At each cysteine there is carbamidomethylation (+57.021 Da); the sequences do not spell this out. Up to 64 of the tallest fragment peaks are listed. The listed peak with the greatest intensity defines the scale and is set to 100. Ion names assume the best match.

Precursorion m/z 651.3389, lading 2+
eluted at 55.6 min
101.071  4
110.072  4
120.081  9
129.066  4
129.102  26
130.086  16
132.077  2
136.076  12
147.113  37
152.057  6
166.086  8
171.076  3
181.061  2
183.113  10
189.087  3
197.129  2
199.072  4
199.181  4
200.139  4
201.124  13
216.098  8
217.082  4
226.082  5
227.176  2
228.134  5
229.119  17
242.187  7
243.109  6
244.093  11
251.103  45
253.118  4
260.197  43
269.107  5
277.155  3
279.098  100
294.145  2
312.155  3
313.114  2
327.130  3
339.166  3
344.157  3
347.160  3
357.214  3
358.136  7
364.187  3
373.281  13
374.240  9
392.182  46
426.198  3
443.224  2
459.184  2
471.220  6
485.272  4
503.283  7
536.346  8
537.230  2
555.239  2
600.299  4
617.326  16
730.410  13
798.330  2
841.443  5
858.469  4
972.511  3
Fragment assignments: {"immonium Q": 101.07, "y1-H2O": 129.10, "y1-NH3": 130.09, "y1": 147.11, "a2": 201.12, "b2": 229.12, "y2-H2O": 242.19, "y2": 260.20, "b3-H2O": 312.16, "int TNQ": 344.16, "y3-NH3": 357.21, "int NEN": 358.14, "y3": 374.24, "b4-H2O": 426.20, "int DTNQ": 459.18, "int LNEN": 471.22, "y4-H2O": 485.27, "y4": 503.28, "b5-NH3": 555.24, "y5-NH3": 600.30, "y5": 617.33, "y6": 730.41, "y7-NH3": 841.44, "y7": 858.47, "y8": 972.51}
Interpretation: LDTNQLNENIK, 99%
Theoretical neutral mass: 1300.6623 Da; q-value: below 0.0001; Order not shown by the fragments: L1-D2

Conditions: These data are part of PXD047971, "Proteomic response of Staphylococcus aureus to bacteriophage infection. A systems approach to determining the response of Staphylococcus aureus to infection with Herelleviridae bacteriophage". Species sampled: Staphylococcus aureus. Experimental condition: strain: SA191REV (sequence type 239); material: cells; medium: LB. Proteins were proteolysed with trypsin. The spectra were recorded on Q Exactive HF.